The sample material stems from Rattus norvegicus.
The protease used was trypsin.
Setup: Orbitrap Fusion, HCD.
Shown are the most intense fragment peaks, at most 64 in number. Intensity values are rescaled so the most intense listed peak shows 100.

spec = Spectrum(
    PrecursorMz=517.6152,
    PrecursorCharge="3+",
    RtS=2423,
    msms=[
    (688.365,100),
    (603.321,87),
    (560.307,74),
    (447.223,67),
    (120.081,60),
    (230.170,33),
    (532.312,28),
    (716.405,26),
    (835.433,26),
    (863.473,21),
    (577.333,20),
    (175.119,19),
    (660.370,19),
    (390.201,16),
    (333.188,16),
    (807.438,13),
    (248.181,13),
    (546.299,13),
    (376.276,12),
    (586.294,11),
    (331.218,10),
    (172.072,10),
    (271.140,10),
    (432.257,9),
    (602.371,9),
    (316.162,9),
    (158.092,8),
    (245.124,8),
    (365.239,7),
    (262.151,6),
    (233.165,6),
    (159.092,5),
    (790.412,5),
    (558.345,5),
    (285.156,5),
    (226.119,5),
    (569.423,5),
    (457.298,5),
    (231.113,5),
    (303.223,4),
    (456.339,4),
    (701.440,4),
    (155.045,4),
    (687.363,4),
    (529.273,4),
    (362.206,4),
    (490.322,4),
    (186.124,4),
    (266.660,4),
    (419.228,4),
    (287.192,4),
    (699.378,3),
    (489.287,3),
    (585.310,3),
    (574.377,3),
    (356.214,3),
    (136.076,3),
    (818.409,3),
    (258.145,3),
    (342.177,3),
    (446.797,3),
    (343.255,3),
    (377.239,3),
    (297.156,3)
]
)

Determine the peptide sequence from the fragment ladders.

The precursor is at m/z 517.6152, its charge is 3+, and its neutral mass is 1549.824 Da.

Stepping through the y ions from the C-terminus, beginning from water plus a proton (19.018):
y1 175.119: +156.101 = R
y2 262.151: +87.032 = S
y3 333.188: +71.037 = A
y4 432.257: +99.069 = V
y5 546.299: +114.042 = N
y6 603.321: +57.022 = G
y7 716.405: +113.084 = L/I
y8 863.473: +147.068 = F
MH+ exceeds the last y ion by 687.36, corresponding to a gap, not read here

The b-ion series, read from the N-terminus, with a start of 1.007 (one proton):
b1 390.201: +389.194 = C(+57.02) with the terminal +229.16
b2 447.223: +57.022 = G
b3 560.307: +113.084 = L/I
b4 688.365: +128.058 = Q
b5 835.433: +147.068 = F

It matches [TMT6plex]-C[Carbamidomethyl]GLQFLGNVASR, which is 1549.824 Da by calculation. The steps do not tell L from I, so the letters chosen there are not shown by the ladders.

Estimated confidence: 99%
Explained peaks: b4 at 688.365, y6 at 603.321, b3 at 560.307, b2 at 447.223, imm F at 120.081, intact tag at 230.170, a3 at 532.312, y7 at 716.405, b5 at 835.433, y8 at 863.473, y1 at 175.119, a4 at 660.370, b1 at 390.201, y3 at 333.188, a5 at 807.438, y5 at 546.299, y6-NH3 at 586.294, int GN at 172.072, int GNV at 271.140, y4 at 432.257, y3-NH3 at 316.162, y1-NH3 at 158.092, y2-NH3 at 245.124, y2 at 262.151, int LGN at 285.156, y5-NH3 at 529.273, a1 at 362.206, a2 at 419.228, y7-NH3 at 699.378, y6-H2O at 585.310, b5-NH3 at 818.409, int VAS at 258.145, int GNVA at 342.177